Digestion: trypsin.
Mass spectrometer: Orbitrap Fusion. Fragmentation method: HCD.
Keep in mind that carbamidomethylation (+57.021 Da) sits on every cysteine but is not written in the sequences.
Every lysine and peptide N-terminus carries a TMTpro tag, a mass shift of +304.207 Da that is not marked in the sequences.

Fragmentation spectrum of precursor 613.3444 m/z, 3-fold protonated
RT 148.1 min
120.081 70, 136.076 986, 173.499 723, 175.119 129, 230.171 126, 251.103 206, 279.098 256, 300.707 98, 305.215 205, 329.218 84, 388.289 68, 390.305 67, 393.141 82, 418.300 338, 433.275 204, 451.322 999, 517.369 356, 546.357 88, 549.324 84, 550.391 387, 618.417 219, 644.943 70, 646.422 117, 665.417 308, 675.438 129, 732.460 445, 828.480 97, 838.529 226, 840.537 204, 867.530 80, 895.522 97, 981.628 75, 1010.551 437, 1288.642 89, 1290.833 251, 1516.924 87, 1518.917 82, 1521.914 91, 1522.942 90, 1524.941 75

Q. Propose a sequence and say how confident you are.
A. LVTGGYDYDVK
Certainty: confident, 99%
Other possibilities: none

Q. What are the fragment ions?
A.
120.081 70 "unknown", 136.076 986 "Y immonium", 173.499 723 "unknown", 175.119 129 "unknown", 230.171 126 "unknown", 251.103 206 "internal YD-CO", 279.098 256 "internal YD", 300.707 98 "unknown", 305.215 205 "tag ion", 329.218 84 "unknown", 388.289 68 "unknown", 390.305 67 "a1", 393.141 82 "internal GGYD", 418.300 338 "b1", 433.275 204 "unknown", 451.322 999 "y1", 517.369 356 "b2", 546.357 88 "unknown", 549.324 84 "unknown", 550.391 387 "y2", 618.417 219 "b3", 644.943 70 "unknown", 646.422 117 "unknown", 665.417 308 "y3", 675.438 129 "b4", 732.460 445 "b5", 828.480 97 "y4", 838.529 226 "unknown", 840.537 204 "unknown", 867.530 80 "a6", 895.522 97 "b6", 981.628 75 "unknown", 1010.551 437 "b7", 1288.642 89 "b9", 1290.833 251 "unknown", 1516.924 87 "unknown", 1518.917 82 "unknown", 1521.914 91 "unknown", 1522.942 90 "unknown", 1524.941 75 "unknown"